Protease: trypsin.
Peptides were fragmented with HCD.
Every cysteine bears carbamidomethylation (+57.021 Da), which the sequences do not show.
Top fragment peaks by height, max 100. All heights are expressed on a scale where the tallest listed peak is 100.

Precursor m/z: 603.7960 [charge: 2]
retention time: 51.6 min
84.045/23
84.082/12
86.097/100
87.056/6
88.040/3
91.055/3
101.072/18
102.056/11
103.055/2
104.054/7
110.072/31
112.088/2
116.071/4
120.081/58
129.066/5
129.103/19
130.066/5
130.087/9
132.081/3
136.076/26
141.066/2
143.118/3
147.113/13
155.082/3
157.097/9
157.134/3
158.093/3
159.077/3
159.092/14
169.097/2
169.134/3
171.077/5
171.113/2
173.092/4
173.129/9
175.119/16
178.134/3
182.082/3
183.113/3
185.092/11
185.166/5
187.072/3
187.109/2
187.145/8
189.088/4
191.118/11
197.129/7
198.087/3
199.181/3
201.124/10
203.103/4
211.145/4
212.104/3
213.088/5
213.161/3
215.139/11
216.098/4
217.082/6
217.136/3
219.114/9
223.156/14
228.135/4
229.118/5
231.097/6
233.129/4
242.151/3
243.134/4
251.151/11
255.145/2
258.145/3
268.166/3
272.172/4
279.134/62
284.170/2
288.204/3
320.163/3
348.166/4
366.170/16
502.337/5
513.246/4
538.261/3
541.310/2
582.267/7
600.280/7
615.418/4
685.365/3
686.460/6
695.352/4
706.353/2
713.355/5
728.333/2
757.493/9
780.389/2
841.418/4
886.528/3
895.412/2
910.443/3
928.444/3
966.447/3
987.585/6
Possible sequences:
#1 HIDFSLQSPY [confident]
Chemical formula: C56H79N13O17 | Calculated monoisotopic mass: 1205.5717 Da | Matched intensity: 57% | Bond coverage: 8 of 9 | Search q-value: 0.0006 | Cleavage: one end was not made by the enzyme | Stretches of unproven order: H1-I2
Explained peaks: 84.045 immonium Q-NH3; 86.097 immonium L/I; 88.040 immonium D; 101.072 immonium Q; 110.072 immonium H; 120.081 immonium F; 136.076 immonium Y; 157.097 int SP-CO; 173.129 int SL-CO; 182.082 y1; 183.113 int SL-H2O; 185.092 int SP; 198.087 int QS-H2O; 201.124 int SL; 216.098 int QS; 223.156 a2; 229.118 int ID; 242.151 int LQ; 251.151 b2; 279.134 y2; 348.166 b3-H2O; 366.170 b3; 513.246 b4; 582.267 b5-H2O; 600.280 b5; 685.365 a6; 695.352 b6-H2O; 713.355 b6; 841.418 b7; 910.443 b8-H2O; 928.444 b8